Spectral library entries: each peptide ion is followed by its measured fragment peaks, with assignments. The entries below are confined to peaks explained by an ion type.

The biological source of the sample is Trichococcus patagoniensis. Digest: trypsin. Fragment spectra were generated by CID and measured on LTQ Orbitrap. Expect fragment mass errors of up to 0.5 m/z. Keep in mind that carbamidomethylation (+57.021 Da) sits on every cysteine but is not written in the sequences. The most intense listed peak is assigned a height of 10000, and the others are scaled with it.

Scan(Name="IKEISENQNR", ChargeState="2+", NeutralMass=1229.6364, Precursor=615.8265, mz=np.array([371.03, 399.07, 456.35, 484.35, 531.31, 559.45, 571.40, 606.51, 660.15, 700.13, 747.32, 748.30, 860.25, 861.35, 972.40, 989.35, 990.25]), intensity=np.array([2054, 1599, 485, 1087, 1052, 4124, 763, 4829, 2103, 922, 7021, 938, 4167, 676, 640, 10000, 1965]), ion=["b3", "y3-H2O", "a4", "b4", "y4", "y9 2+", "b5", "prec-H2O 2+", "y5", "b6", "y6", "y6 M+1", "y7", "y7 M+1", "y8-NH3", "y8", "y8 M+1"])
Probability: 99%